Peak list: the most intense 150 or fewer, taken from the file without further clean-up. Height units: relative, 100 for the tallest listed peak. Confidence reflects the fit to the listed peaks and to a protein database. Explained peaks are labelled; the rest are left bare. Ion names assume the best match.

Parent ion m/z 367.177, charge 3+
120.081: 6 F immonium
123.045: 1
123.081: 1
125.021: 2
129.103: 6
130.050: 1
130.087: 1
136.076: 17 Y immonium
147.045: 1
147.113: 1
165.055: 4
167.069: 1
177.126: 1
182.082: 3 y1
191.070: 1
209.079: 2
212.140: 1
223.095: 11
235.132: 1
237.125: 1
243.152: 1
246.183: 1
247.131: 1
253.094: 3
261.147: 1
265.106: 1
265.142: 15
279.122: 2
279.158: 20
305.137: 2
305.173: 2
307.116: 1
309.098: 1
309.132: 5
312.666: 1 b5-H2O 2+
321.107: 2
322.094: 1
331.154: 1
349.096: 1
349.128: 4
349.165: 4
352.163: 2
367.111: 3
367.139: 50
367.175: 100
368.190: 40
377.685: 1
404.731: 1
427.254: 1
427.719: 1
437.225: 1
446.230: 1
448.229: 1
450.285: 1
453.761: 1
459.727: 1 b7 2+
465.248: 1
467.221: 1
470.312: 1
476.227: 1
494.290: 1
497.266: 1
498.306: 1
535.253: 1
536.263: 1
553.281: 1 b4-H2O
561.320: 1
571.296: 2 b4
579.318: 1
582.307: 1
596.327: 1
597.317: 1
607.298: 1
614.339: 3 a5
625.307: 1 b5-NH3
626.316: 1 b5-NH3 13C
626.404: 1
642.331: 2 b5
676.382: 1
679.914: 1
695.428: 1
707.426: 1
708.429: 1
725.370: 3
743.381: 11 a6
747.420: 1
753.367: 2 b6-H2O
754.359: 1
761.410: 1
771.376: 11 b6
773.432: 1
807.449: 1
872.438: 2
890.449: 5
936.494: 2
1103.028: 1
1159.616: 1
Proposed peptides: {"EERRAEFY": "98%"}
Modifications: none | Molecular formula: C48H70N14O16 | Share of listed intensity explained: 16% | Bond coverage: 4 of 7 | Measured neutral mass: 1098.509 Da

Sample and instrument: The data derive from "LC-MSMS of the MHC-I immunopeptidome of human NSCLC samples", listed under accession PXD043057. Species sampled: Homo sapiens. Conditions of this sample: material: lung tumor tissue; clinical group: non-small cell lung carcinoma; extract: MHC class I immunoprecipitation (W6/32), eluted peptides. The workflow contained no protease digestion step. The peptides were measured on orbitrap.